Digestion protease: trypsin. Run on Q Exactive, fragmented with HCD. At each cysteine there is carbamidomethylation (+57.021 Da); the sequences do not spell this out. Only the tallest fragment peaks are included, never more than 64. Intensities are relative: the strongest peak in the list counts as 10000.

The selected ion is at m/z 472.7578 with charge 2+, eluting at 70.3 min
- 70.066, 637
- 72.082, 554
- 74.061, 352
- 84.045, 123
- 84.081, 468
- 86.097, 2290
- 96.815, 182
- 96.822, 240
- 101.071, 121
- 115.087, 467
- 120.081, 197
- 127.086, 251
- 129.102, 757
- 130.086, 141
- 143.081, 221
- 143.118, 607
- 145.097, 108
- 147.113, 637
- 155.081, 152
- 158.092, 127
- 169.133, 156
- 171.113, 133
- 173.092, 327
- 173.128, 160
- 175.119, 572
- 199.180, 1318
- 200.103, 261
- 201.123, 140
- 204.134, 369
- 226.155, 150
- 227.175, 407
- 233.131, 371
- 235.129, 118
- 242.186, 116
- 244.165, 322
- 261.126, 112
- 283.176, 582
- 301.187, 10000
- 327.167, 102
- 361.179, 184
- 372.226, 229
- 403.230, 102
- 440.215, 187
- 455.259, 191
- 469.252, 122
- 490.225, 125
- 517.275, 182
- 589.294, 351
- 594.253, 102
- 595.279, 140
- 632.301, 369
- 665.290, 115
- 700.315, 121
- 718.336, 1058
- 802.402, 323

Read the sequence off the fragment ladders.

The 2+ precursor at m/z 472.7578 corresponds to a neutral mass of 943.501 Da.

The y ladder begins at 19.018 (water plus a proton) and is read from the C-terminus:
y1 175.119: +156.101 = R
y ion 361.179: +186.060 = perhaps W, or A + D, or E + G (order unknown)
y ion 490.225: +129.046 = E
y ion 589.294: +99.069 = V
y ion 718.336: +129.042 = E
Spacing between the final y ion and MH+: 226.17 = tentatively L/I + L/I

Result: [gap 226.17]EVE[gap 186.060]R, incomplete where a mass is shown.

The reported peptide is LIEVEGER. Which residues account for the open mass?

226.17: LI, 226.168 by calculation
186.060: GE, 186.064 by calculation
The peptide's calculated mass is 943.497 Da.

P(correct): 99%
Ion assignments:
immonium V	72.082
immonium E-H2O	84.045
immonium L/I	86.097
y1-NH3	158.092
y1	175.119
a2	199.180
b2	227.175
y3	361.179
y4	490.225
y5	589.294
y6	718.336